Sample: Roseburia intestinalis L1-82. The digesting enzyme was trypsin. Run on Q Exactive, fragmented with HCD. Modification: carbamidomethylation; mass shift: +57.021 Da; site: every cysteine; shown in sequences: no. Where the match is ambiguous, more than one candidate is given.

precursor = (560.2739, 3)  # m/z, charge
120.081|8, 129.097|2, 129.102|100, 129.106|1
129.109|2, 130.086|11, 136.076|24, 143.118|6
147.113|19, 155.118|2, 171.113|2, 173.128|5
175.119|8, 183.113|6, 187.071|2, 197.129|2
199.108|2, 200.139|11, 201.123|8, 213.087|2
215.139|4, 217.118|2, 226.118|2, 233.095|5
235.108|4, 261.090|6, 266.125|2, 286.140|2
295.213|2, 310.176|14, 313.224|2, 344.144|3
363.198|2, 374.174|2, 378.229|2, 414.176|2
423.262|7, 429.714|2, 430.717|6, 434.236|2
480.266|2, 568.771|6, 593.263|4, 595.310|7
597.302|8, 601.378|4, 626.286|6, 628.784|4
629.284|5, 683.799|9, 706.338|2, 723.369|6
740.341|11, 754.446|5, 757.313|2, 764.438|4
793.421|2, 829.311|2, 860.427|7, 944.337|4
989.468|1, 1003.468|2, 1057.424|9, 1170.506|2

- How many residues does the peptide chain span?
  Number of residues: 14.

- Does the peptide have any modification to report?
  Yes, this peptide has deamidation on N5.

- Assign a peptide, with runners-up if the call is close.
  AKLDN[+0.9840]FEHQGDIYK
Estimated confidence: near certain
Alternatives: -

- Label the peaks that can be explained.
  120.08 -> Imm-F, 129.10 -> y1-H2O, 130.09 -> y1-NH3, 136.08 -> Imm-Y, 147.11 -> y1, 183.11 -> b2-NH3, 200.14 -> b2, 266.13 -> int(HQ), 286.14 -> int(GDI), 295.21 -> b3-H2O, 310.18 -> y2, 313.22 -> b3, 344.14 -> int(LDN[+0.9840]), 414.18 -> int(FEH), 423.26 -> y3, 430.72 -> y7 2+, 568.77 -> y9 2+, 595.31 -> y5, 626.29 -> y10 2+, 628.78 -> b11 2+, 629.28 -> b11 2+ 13C, 683.80 -> y11 2+, 706.34 -> y6-NH3, 723.37 -> y6, 740.34 -> y12 2+, 860.43 -> y7, 989.47 -> y8

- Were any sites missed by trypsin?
  Yes; the enzyme missed 1, after K2.